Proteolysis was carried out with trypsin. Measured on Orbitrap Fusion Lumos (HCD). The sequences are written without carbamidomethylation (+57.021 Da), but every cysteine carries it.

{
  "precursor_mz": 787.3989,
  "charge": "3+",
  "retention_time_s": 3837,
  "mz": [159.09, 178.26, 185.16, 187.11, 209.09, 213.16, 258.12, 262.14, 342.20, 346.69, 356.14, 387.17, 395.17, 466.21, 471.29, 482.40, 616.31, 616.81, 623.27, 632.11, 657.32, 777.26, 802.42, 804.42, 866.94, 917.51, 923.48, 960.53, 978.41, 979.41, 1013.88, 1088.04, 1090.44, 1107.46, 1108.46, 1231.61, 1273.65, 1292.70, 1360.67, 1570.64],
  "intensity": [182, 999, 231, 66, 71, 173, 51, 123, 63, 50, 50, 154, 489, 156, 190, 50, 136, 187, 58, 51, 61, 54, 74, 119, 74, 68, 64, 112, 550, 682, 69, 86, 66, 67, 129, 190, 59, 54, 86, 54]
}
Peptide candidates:
1. VSGDGVIEKDSPESPFEVIIDK, 90%
Monoisotopic mass: 2359.1795 Da; Backbone bonds with an ion: 8 of 21; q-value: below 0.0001
Assigned peaks: y2 at 262.14, y8 at 960.53, y14²⁺ at 802.42, y15²⁺ at 866.94, b2 at 187.11, y16²⁺ at 923.48, b13²⁺ at 657.32, y11 at 1273.65